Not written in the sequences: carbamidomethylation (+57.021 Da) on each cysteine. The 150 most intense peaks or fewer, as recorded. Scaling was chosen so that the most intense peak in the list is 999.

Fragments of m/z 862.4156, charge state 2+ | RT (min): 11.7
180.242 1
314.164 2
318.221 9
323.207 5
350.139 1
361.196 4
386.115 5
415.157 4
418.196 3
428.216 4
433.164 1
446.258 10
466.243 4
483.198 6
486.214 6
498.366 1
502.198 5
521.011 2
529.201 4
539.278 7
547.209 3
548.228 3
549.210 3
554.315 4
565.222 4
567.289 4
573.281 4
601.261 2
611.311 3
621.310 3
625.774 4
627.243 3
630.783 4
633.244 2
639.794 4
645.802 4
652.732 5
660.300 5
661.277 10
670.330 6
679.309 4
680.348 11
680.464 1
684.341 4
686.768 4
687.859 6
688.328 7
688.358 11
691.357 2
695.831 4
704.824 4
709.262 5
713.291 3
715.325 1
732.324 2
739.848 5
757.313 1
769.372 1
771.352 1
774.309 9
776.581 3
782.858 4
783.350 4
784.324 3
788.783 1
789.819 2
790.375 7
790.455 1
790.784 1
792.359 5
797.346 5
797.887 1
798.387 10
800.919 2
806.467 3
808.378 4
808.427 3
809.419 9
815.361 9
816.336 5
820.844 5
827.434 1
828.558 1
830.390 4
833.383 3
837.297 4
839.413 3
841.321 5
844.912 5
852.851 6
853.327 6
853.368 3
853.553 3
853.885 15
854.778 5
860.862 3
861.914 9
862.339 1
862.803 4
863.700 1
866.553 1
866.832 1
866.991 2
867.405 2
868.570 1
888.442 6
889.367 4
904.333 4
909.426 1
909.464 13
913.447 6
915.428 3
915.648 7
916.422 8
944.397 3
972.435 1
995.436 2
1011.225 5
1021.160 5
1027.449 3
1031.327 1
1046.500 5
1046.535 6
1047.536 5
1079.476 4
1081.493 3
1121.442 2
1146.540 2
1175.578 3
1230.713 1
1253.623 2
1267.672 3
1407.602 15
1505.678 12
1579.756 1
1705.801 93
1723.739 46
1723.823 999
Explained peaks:
446.258  y4
680.348  y6
808.427  y7
909.464  y8
1046.535  y9
687.859  y12^2
769.372  y13^2
797.887  y14^2
350.139  b3
565.222  b5
815.361  b7
916.422  b8
639.794  b11^2
1407.602  b12
433.164  b4-H2O
547.209  b5-H2O
660.300  b6-H2O
661.277  b6-NH3
797.346  b7-H2O
1027.449  b9-NH3
630.783  b11-H2O^2
1723.823  precursor
1047.536  y9 iso1
Potential peptides:
1. EGYTNIHTQAYEVAK 0.90
Theoretical neutral mass: 1722.8213 Da; Bonds covered: 10 of 14; Source protein: Glutamate decarboxylase (Amuc_0372, B2UN99); Species: Akkermansia muciniphila; Precursor neutral mass: 1722.817 Da; Order taken from the database: T4-N5, A10-Y11, V13-K15

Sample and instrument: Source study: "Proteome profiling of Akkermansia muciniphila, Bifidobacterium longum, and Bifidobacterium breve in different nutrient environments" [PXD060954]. Sample: Akkermansia muciniphila ATCC BAA-835. Experimental condition: strain: ATCC BAA-835; treatment: monoculture; medium: BHI base medium; material: cell pellet; time: 24 h. Cleavage enzyme: trypsin. Spectra from timsTOF Pro.